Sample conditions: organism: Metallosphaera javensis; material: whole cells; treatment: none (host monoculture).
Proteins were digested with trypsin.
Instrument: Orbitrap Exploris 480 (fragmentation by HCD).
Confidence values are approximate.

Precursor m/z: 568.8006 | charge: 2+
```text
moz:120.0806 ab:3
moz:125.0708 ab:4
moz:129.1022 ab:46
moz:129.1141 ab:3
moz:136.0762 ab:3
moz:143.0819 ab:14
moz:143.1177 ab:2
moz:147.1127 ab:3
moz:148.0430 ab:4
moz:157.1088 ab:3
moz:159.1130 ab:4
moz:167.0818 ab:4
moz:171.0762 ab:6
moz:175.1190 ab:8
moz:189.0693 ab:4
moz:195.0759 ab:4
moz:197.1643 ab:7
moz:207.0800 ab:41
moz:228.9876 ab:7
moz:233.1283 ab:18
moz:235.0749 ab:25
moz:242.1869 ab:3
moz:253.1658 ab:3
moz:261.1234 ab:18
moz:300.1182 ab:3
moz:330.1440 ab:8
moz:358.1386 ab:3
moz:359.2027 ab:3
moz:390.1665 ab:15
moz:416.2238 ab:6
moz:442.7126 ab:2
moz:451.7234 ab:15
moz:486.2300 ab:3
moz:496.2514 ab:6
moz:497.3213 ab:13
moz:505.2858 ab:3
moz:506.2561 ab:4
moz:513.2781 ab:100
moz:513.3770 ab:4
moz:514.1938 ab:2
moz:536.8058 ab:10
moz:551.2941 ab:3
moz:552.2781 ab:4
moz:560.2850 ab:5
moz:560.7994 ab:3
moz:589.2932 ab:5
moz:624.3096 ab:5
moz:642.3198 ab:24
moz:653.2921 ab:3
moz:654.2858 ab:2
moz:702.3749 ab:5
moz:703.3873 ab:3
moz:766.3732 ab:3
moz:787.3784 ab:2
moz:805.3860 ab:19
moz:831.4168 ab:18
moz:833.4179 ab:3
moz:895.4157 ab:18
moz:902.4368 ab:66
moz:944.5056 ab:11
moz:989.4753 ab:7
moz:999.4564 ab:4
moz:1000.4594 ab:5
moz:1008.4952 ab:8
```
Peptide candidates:
* KIELM(ox)ETTR | 90%
PTMs: oxidation on M5 | Molecular formula: C47H85N13O17S | Bond coverage: 6 of 8 | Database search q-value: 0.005
Fragment ions:
y1 +R 175.1190
y4 +ETT 506.2561
y5 +M(ox) 653.2921
y6 +L 766.3732
y7 +E 895.4157
y8 +I 1008.4952
b2 +KI 242.1869
y1-H2O 157.1088
y3-H2O 359.2027
y5-CH4SO 589.2932
y6-CH4SO 702.3749
y7-CH4SO 831.4168
y8-CH4SO 944.5056
parent-CH4SO(2+) 536.8058
parent-NH3(2+) 560.2850
immonium R 129.1141